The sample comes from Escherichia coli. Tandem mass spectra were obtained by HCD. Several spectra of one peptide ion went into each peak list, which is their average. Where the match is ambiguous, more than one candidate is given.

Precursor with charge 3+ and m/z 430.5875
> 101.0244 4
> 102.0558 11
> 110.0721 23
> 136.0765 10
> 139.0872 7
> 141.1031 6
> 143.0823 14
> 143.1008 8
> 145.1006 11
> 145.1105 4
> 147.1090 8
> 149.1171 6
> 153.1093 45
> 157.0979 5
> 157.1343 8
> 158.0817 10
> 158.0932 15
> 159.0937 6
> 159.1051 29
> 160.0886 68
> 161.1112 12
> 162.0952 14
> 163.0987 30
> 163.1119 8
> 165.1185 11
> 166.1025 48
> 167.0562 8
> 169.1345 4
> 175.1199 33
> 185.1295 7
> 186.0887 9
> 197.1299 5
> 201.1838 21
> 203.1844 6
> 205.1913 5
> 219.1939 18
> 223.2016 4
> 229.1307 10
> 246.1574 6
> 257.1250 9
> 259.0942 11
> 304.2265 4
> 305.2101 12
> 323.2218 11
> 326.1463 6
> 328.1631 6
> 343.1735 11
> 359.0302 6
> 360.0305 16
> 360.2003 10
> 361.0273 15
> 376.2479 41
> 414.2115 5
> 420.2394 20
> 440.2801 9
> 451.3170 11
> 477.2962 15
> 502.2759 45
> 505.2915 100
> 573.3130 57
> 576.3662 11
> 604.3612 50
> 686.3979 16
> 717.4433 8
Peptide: [iTRAQ8plex]-AEVLAAANAR [99%]
Modified residues: an iTRAQ 8-plex tag on the N-terminus
Molecular formula: C48[13C]7H96N17[15N]O17
Theoretical neutral mass: 1288.7406 Da
Intensity explained: 48%
Protein match: Large ribosomal subunit protein bL9 (rplI, P0A7R1)
Taxon: Escherichia coli
Residues the ladder does not order: none
Fragment ions:
> 101.0244 4 <unassigned>
> 102.0558 11 <E immonium>
> 110.0721 23 <unassigned>
> 136.0765 10 <unassigned>
> 139.0872 7 <unassigned>
> 141.1031 6 <unassigned>
> 143.0823 14 <int. AA>
> 143.1008 8 <unassigned>
> 145.1006 11 <unassigned>
> 145.1105 4 <unassigned>
> 147.1090 8 <unassigned>
> 149.1171 6 <unassigned>
> 153.1093 45 <unassigned>
> 157.0979 5 <unassigned>
> 157.1343 8 <int. LA-CO>
> 158.0817 10 <unassigned>
> 158.0932 15 <y1-NH3>
> 159.0937 6 <unassigned>
> 159.1051 29 <unassigned>
> 160.0886 68 <unassigned>
> 161.1112 12 <unassigned>
> 162.0952 14 <unassigned>
> 163.0987 30 <unassigned>
> 163.1119 8 <unassigned>
> 165.1185 11 <unassigned>
> 166.1025 48 <unassigned>
> 167.0562 8 <unassigned>
> 169.1345 4 <unassigned>
> 175.1199 33 <y1>
> 185.1295 7 <int. LA>
> 186.0887 9 <int. AN>
> 197.1299 5 <unassigned>
> 201.1838 21 <unassigned>
> 203.1844 6 <unassigned>
> 205.1913 5 <unassigned>
> 219.1939 18 <unassigned>
> 223.2016 4 <unassigned>
> 229.1307 10 <y2-NH3>
> 246.1574 6 <y2>
> 257.1250 9 <int. AAN>
> 259.0942 11 <unassigned>
> 304.2265 4 <unassigned>
> 305.2101 12 <intact tag>
> 323.2218 11 <unassigned>
> 326.1463 6 <unassigned>
> 328.1631 6 <int. AAAN>
> 343.1735 11 <y3-NH3>
> 359.0302 6 <unassigned>
> 360.0305 16 <unassigned>
> 360.2003 10 <y3>
> 361.0273 15 <unassigned>
> 376.2479 41 <b1>
> 414.2115 5 <y4-NH3>
> 420.2394 20 <unassigned>
> 440.2801 9 <unassigned>
> 451.3170 11 <unassigned>
> 477.2962 15 <a2>
> 502.2759 45 <y5>
> 505.2915 100 <b2>
> 573.3130 57 <y6>
> 576.3662 11 <a3>
> 604.3612 50 <b3>
> 686.3979 16 <y7>
> 717.4433 8 <b4>